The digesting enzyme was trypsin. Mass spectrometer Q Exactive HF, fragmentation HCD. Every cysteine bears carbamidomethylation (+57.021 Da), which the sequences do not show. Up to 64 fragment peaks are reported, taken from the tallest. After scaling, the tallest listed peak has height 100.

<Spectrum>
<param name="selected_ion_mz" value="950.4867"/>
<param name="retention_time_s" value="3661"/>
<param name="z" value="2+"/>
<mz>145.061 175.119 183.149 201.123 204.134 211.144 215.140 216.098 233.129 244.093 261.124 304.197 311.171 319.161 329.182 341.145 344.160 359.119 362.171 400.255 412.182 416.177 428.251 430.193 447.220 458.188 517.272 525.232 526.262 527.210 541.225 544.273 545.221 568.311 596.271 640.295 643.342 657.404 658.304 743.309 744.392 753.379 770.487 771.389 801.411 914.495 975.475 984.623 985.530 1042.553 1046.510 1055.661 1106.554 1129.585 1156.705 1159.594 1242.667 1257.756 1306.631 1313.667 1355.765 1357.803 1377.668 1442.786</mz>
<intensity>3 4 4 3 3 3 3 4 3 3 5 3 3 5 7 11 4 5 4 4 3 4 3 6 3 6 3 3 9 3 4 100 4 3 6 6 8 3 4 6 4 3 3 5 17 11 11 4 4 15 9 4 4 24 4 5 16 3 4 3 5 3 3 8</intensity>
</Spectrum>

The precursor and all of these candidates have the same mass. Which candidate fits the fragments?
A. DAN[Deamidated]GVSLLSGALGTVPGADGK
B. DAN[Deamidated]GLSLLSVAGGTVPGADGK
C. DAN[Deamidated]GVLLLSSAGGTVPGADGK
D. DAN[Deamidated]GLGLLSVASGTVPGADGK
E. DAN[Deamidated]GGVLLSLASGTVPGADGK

A, i.e. DAN[Deamidated]GVSLLSGALGTVPGADGK. Number of matched b and y ions: 19 for A, 9 for B, 11 for C, 8 for D and 9 for E.

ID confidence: probable
Interpreted peaks: 544.27 (y6); 1129.59 (y13); 801.41 (y9); 1242.67 (y14); 1042.55 (y12); 341.15 (int. PGAD); 914.50 (y10); 526.26 (y6-H2O); 1442.79 (y16); 643.34 (y7); 329.18 (int. LSGA); 458.19 (b5); 640.30 (b7-H2O); 430.19 (y5-NH3); 1355.77 (y15); 319.16 (y3); 771.39 (b8); 359.12 (b4); 658.30 (b7); 985.53 (y11); 744.39 (y8); 216.10 (int. SGA); 545.22 (b6); 204.13 (y2); 244.09 (int. AN[Deamidated]G); 447.22 (y5); 145.06 (int. SG); 527.21 (b6-H2O); 201.12 (int. SL); 753.38 (b8-H2O)